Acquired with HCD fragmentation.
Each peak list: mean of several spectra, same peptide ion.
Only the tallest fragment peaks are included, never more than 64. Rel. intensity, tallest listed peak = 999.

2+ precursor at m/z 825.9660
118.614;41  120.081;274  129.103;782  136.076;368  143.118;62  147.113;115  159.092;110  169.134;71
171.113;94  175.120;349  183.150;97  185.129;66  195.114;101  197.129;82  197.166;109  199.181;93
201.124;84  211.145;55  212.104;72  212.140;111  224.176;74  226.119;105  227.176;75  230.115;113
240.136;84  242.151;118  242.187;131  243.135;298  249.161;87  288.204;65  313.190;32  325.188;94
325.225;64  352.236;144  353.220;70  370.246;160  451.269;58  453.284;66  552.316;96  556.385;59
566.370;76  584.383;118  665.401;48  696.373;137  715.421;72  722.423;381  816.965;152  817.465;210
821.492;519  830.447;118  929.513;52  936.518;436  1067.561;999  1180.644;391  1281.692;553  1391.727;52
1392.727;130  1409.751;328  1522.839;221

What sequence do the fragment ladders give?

Given a precursor m/z of 825.9660 and a charge of 2+, the neutral mass equals 1649.917 Da.

y ions in order from the C-terminus, measured from water plus a proton (19.018):
y1 175.120: +156.102 = R
y2 288.204: +113.084 = L/I
y3 451.269: +163.065 = Y
y4 552.316: +101.047 = T
y5 665.401: +113.085 = L/I
y6 722.423: +57.022 = G
y7 821.492: +99.069 = V
y8 936.518: +115.026 = D
y9 1067.561: +131.043 = M
y10 1180.644: +113.083 = L/I
y11 1281.692: +101.048 = T
y12 1409.751: +128.059 = Q
y13 1522.839: +113.088 = L/I
End of the y ladder to MH+: 128.09 = K

b-ion series, N-terminus onward, starting at 1.007 (a proton):
b2 242.187: +241.180 = possibly K + L/I (order not shown)
b3 370.246: +128.059 = Q
b5 584.383: +214.137 = possibly L/I + T (order not shown)
b6 715.421: +131.038 = M
b7 830.447: +115.026 = D
b8 929.513: +99.066 = V

The peptide assignment is KLQTLMDVGLTYIR, for which the calculated mass is 1649.917 Da. The ladders do not distinguish L from I.

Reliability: high
Fragment ions:
1067.561	y9
1281.692	y11
821.492	y7
936.518	y8
1180.644	y10
722.423	y6
136.076	Imm-Y
175.120	y1
1409.751	y12
1522.839	y13
817.465	prec-H2O 2+ isotope
370.246	b3
816.965	prec-H2O 2+
352.236	b3-H2O
696.373	y12-H2O 2+
242.187	b2
1392.727	y12-NH3
830.447	b7
242.151	internal LQ
584.383	b5
230.115	internal QT
552.316	y4
171.113	internal GL
566.370	b5-H2O
224.176	b2-H2O
715.421	b6
212.104	internal QT-H2O
353.220	b3-NH3
453.284	b4-H2O
288.204	y2
143.118	internal GL-CO
556.385	a5
451.269	y3
929.513	b8
665.401	y5